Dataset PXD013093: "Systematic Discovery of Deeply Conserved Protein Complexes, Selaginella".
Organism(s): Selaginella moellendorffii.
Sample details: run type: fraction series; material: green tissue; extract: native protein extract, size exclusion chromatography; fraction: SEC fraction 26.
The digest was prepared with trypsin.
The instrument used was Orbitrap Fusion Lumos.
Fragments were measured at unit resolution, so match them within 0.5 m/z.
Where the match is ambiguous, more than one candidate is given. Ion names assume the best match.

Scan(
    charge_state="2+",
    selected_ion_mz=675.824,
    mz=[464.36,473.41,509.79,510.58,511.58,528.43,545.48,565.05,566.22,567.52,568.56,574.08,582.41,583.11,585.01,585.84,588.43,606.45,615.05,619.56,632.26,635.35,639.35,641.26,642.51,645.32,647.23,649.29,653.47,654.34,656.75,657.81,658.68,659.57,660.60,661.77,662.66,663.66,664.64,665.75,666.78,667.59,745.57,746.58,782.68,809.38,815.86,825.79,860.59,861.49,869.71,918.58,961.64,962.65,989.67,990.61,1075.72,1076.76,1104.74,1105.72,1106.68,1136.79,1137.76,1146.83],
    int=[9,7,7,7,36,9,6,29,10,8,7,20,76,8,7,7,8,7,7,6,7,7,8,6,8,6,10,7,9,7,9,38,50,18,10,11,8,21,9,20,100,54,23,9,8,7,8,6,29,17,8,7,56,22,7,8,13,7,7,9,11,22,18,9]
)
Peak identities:
464.36	y4
473.41	b5-H2O
545.48	y10 2+
574.08	y11 2+
588.43	b6-H2O
606.45	b6
666.78	prec-H2O 2+
745.57	y7
746.58	y7 13C
860.59	y8
861.49	y8 13C
961.64	y9
962.65	y9 13C
1075.72	b11
1076.76	b11 13C
1146.83	y11
Putative peptide: GFGQTDAPLGMEK (confidence 99%)
Chemical formula: C58H91N15O20S
Intensity explained: 34%
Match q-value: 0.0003
From protein: soluble epoxide hydrolase (SELMODRAFT_111571, D8S8R8)
Protein positions: 66-78
Precursor neutral mass: 1349.633 Da
Order not fixed by the main ion series: G1-F2, A7-L9, G10-M11, E12-K13